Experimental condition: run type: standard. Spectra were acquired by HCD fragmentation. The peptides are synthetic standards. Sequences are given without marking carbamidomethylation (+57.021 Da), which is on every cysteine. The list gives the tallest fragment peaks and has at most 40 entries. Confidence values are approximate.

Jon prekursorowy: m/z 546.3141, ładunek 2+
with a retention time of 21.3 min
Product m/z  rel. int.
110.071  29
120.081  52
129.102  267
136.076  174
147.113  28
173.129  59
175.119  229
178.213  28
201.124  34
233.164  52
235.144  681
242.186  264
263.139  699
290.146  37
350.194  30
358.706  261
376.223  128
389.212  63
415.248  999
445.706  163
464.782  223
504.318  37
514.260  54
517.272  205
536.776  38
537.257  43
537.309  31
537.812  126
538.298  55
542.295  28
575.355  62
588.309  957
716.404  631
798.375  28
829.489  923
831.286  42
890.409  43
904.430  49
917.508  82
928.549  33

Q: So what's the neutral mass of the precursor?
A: Neutral mass: 1090.614 Da; formula: (m/z − 1.00728) × 2.

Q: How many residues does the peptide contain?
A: Length: 9 residues.

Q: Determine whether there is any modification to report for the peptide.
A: Negative.

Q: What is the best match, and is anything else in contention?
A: YVLKAQVDR
Certainty: firm

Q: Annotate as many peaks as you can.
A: immonium Y 136.076 | y1 175.119 | a2 235.144 | internal LK 242.186 | b2 263.139 | y2 290.146 | y6-NH3++ 350.194 | y6++ 358.706 | b3 376.223 | y3 389.212 | y7++ 415.248 | y8++ 464.782 | b4 504.318 | y4 517.272 | prec-H2O++ 537.309 | b5 575.355 | y5 588.309 | y6 716.404 | y7 829.489 | b8 917.508 | y8 928.549

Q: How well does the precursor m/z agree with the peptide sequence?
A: Error in ppm: +0.1 (calculated m/z 546.3140).

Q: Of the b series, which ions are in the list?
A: b2, b3, b4, b5 and b8.

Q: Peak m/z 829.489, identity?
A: m/z 829.489 is due to y7, that is, the last 7 residues (LKAQVDR), charge 1+.

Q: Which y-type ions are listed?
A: y1, y2, y3, y4, y5, y6, y7 and y8.